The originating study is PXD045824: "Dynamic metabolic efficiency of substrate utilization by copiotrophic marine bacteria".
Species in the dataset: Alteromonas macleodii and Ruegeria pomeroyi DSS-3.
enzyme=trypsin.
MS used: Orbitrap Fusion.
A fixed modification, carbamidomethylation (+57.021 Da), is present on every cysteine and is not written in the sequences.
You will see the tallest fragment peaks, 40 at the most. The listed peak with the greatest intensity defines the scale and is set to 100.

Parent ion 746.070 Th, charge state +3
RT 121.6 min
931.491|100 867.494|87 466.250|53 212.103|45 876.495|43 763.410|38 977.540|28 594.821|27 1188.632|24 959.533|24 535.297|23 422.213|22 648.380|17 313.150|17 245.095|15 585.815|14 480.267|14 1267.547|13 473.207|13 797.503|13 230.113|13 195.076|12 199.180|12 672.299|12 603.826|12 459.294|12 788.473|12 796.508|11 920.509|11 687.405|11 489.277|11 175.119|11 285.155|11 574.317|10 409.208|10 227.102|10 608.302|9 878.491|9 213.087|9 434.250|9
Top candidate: NGIHILDLTQTVPM[+15.9949]LDQALK (0.99)
Matched intensity: 81%
Bonds covered: 12 of 19
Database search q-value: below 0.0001
Protein match: Small ribosomal subunit protein uS2 (rpsB, Q5LRZ4)
Organism: Ruegeria pomeroyi
Measured neutral mass: 2235.188 Da
Stretches of unproven order: N1-I3, Q10-T11, P13-M14, Q17-K20
Assignments:
ion	m/z
int. TQ-H2O	212.10
int. TQ	230.11
int. PM[+15.9949]	245.10
b3	285.16
y7-NH3++	409.21
b4	422.21
y8-CH4SO++	434.25
y4	459.29
y8++	466.25
int. PM[+15.9949]LD	473.21
b9-H2O++	480.27
b9++	489.28
b5	535.30
y5	574.32
b11-H2O++	594.82
b11++	603.83
b6	648.38
int. PM[+15.9949]LDQA	672.30
y6	687.41
b7	763.41
y8-CH4SO	867.49
b8	876.50
y8	931.49
b9-H2O	959.53
b9	977.54
b11-H2O	1188.63